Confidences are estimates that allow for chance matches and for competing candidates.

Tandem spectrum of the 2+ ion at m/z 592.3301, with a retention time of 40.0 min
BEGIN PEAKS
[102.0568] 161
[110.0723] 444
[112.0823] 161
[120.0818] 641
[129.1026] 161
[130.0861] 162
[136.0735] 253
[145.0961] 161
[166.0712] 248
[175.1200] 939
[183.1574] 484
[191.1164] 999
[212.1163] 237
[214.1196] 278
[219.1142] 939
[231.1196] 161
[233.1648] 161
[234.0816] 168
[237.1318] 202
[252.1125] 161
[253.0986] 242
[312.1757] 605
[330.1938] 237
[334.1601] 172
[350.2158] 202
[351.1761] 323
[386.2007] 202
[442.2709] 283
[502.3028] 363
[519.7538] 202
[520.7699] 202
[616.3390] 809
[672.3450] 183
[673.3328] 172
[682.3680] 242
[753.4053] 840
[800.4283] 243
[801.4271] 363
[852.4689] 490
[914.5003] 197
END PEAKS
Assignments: 175.1200: y(1) | 502.3028: y(4) | 616.3390: y(5) | 753.4053: y(6) | 852.4689: y(7) | 219.1142: b(2) | 682.3680: b(6) | 386.2007: y(3)-NH3 | 191.1164: a(2) | 214.1196: internal NV | 252.1125: internal HN | 102.0568: imm. E | 110.0723: imm. H | 120.0818: imm. F
Top hit: AFLVHNVVER (near certain)
Molecular formula: C54H86N16O14; Precursor error: -4.5 ppm; Bonds covered: 6 of 9; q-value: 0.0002; Organism: Corynebacterium glutamicum; Precursor neutral mass: 1182.646 Da

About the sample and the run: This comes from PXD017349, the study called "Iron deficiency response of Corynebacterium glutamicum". This one is from Corynebacterium glutamicum ATCC 13032. Enzymatic digestion was performed using trypsin. Mass spectrometer: TripleTOF 6600.